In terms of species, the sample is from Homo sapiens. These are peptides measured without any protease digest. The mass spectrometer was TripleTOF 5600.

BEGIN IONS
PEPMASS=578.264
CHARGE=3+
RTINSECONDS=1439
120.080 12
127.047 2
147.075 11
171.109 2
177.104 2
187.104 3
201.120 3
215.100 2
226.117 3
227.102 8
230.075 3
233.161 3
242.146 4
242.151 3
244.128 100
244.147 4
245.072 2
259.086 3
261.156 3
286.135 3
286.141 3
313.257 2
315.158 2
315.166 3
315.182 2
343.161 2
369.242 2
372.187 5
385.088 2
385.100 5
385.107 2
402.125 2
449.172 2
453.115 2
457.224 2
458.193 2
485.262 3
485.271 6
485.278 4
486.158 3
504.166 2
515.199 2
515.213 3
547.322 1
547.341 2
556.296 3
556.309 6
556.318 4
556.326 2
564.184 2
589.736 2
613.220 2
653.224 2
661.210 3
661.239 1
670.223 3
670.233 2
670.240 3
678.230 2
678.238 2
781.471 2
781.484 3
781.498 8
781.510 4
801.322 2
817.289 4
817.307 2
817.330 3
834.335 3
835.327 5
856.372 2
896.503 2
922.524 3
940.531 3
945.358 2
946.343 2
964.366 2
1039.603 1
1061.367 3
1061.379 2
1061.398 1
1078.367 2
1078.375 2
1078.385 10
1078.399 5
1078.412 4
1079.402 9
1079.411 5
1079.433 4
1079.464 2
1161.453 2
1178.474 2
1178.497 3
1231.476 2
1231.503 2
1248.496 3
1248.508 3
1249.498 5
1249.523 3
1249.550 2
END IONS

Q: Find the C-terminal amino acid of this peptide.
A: That is glutamine (Q).

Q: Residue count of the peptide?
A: It contains 17 residues.

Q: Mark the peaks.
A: 244.128 y2, 120.080 Imm-F, 147.075 y1, 227.102 y2-NH3, 556.309 y6, 485.271 y5, 1079.411 b10 13C, 1078.399 b10, 1249.498 b12 13C, 372.187 y4, 226.117 y2-H2O, 1061.367 b10-NH3, 230.075 int. DN, 1248.496 b12, 242.151 int. AIG, 187.104 int. DV-CO, 834.335 b8, 515.213 b5, 315.166 y3, 286.141 b3, 215.100 int. DV, 946.343 b9-NH3, 817.307 b8-NH3, 670.233 b7-NH3, 1231.476 b12-NH3, 343.161 int. IDN, 613.220 b6-NH3, 449.172 int. DGFE, 171.109 int. VA, 245.072 int. ED, 402.125 int. DNDG, 945.358 b9-H2O, 458.193 int. DIDN

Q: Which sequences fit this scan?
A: GDIDNDGFEDVAIGAPQ - very high